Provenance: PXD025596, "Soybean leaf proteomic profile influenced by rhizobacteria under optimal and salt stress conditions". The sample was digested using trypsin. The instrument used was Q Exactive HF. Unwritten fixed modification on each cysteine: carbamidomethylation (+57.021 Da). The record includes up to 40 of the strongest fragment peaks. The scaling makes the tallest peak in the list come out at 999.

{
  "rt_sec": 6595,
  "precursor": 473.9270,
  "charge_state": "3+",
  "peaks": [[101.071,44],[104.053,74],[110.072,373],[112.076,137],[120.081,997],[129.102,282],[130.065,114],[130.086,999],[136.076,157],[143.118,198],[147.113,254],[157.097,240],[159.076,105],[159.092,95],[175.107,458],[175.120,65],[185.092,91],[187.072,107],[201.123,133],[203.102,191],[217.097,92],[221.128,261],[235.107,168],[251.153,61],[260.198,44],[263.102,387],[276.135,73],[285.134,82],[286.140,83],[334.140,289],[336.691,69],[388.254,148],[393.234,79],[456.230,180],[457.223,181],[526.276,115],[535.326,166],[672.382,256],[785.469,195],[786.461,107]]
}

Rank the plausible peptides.
TTFDAVIHFAGLK [0.99]

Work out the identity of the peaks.
147.11  y1
260.20  y2
388.25  y4
535.33  y5
672.38  y6
336.69  y6++
785.47  y7
393.23  y7++
203.10  b2
129.10  y1-H2O
130.09  y1-NH3
185.09  b2-H2O
175.11  a2
159.08  int DA-CO
187.07  int DA
235.11  int FD-CO
263.10  int FD
276.14  int FAG
285.13  int HF
286.14  int DAV
334.14  int FDA
110.07  imm H
120.08  imm F